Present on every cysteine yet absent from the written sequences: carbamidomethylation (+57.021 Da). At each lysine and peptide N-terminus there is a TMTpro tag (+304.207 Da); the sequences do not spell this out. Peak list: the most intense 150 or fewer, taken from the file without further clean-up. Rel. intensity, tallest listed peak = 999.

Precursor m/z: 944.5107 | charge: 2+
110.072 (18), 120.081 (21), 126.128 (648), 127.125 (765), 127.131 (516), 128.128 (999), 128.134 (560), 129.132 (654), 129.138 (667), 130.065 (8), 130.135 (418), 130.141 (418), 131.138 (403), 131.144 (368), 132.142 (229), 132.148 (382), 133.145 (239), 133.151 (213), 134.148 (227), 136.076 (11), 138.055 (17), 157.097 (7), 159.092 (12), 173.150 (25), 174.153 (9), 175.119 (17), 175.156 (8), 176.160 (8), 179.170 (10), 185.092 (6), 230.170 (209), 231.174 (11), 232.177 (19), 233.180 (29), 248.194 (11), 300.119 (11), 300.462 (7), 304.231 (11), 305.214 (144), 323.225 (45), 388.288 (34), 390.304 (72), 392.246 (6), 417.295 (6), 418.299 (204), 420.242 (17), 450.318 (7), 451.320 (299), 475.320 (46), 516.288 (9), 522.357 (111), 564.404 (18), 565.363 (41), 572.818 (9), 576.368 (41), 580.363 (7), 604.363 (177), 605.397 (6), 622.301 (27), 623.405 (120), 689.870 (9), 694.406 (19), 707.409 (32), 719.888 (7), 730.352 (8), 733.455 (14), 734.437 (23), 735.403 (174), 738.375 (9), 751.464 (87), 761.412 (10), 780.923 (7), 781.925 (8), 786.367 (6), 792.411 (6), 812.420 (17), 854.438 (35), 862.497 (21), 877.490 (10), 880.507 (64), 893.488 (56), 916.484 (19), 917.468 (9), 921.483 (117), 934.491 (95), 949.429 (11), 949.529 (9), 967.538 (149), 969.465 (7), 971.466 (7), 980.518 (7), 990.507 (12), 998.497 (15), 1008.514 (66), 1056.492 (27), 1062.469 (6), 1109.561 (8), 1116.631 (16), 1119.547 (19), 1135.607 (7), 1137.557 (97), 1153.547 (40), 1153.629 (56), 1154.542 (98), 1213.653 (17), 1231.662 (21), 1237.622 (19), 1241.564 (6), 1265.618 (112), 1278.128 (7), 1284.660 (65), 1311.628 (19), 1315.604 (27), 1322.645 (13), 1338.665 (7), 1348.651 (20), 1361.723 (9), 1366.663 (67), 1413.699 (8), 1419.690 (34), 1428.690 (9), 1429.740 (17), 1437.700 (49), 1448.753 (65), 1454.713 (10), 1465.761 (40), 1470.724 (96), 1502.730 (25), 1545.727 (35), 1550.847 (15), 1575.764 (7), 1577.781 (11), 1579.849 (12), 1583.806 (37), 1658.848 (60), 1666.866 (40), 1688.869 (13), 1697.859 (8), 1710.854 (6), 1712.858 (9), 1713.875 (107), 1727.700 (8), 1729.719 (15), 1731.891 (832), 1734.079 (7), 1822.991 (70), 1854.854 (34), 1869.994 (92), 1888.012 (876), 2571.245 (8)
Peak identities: 126.128: tag reporter; 127.125: tag reporter; 127.131: tag reporter; 128.128: tag reporter; 128.134: tag reporter; 129.132: tag reporter; 129.138: tag reporter; 130.135: tag reporter; 130.141: tag reporter; 131.138: tag reporter; 131.144: tag reporter; 132.142: tag reporter; 132.148: tag reporter; 133.145: tag reporter; 133.151: tag reporter; 134.148: tag reporter; 159.092: Imm-W; 305.214: whole tag; 390.304: a1; 418.299: b1; 451.320: y1; 475.320: b2; 522.357: y2; 576.368: a3; 604.363: b3; 605.397: y3-H2O; 623.405: y3; 707.409: a4; 733.455: y4-H2O; 734.437: y4-NH3; 735.403: b4; 751.464: y4; 862.497: y5-H2O; 880.507: y5; 893.488: a5; 921.483: b5; 949.529: y6-H2O; 967.538: y6; 980.518: a6; 990.507: b6-H2O; 1008.514: b6; 1109.561: a7; 1119.547: b7-H2O; 1135.607: y7-H2O; 1137.557: b7; 1237.622: a8; 1265.618: b8; 1284.660: y8; 1338.665: a9; 1348.651: b9-H2O; 1366.663: b9; 1413.699: y9; 1419.690: b10-H2O; 1437.700: b10; 1470.724: y10; 1888.012: p
Proposed peptides:
  LGEMWSEQTAK	very high, 99%
Mods: only the fixed ones; Theoretical neutral mass: 1887.0057 Da; Intensity explained: 79%; Bond coverage: 10 of 10; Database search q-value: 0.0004; Organism: Python bivittatus; Precursor neutral mass: 1887.007 Da; Order not fixed by the main ion series: none

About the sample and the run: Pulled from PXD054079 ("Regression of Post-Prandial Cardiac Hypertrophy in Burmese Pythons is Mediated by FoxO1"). The biological material was derived from Python bivittatus. The peptides come from proteins digested with trypsin. Run on Q Exactive HF-X. Fragment m/z values are singly charged equivalents where a charge could be assigned, and as recorded otherwise.